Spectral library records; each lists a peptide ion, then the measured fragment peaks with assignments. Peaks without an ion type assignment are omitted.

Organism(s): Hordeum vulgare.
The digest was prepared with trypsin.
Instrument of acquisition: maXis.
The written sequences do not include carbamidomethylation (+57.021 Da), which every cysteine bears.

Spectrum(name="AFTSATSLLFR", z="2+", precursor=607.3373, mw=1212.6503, m_z=[302.1543, 305.1604, 320.1602, 322.1874, 389.1850, 418.2498, 435.2733, 460.2203, 548.3593, 635.3914, 736.4384, 807.4764, 894.5102, 995.5566], rel=[23, 16, 31, 26, 27, 16, 46, 17, 31, 75, 100, 74, 77, 51], assignment=["b3-H2O", "y2-NH3", "b3", "y2", "b4-H2O", "y3-NH3", "y3", "b5-H2O", "y4", "y5", "y6", "y7", "y8", "y9"])
How sure: 0.99

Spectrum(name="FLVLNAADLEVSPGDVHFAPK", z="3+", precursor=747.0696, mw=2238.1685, m_z=[261.1618, 315.2054, 360.2294, 372.1545, 398.2412, 429.2035, 440.2866, 445.3215, 462.2777, 473.3128, 484.2566, 570.3314, 587.3589, 599.3318, 641.3646, 653.3101, 658.3947, 698.3969, 712.4124, 826.4431, 844.4626, 870.4559, 967.5059, 1054.5402, 1153.6084], rel=[26, 26, 100, 6, 9, 9, 6, 13, 15, 23, 8, 12, 11, 11, 10, 5, 10, 14, 6, 14, 11, 10, 44, 14, 8], assignment=["b2", "y3", "b3", "internal NAAD", "internal VLNA", "internal ADLE", "internal LVLN", "a4", "y4", "b4", "y9²⁺", "b5-NH3", "b5", "y5", "b6-NH3", "internal PGDVHF", "b6", "y6", "b7-NH3", "b8-H2O", "b8", "y8", "y9", "y10", "y11"])
How sure: 0.99

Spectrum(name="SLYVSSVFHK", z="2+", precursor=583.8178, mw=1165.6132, m_z=[277.1568, 284.1715, 364.1898, 431.2444, 530.3138, 617.3457, 704.3776, 803.4457, 966.5115], rel=[8, 32, 65, 33, 13, 14, 100, 40, 31], assignment=["internal LY", "y2", "b3", "y3", "y4", "y5", "y6", "y7", "y8"])
How sure: 0.99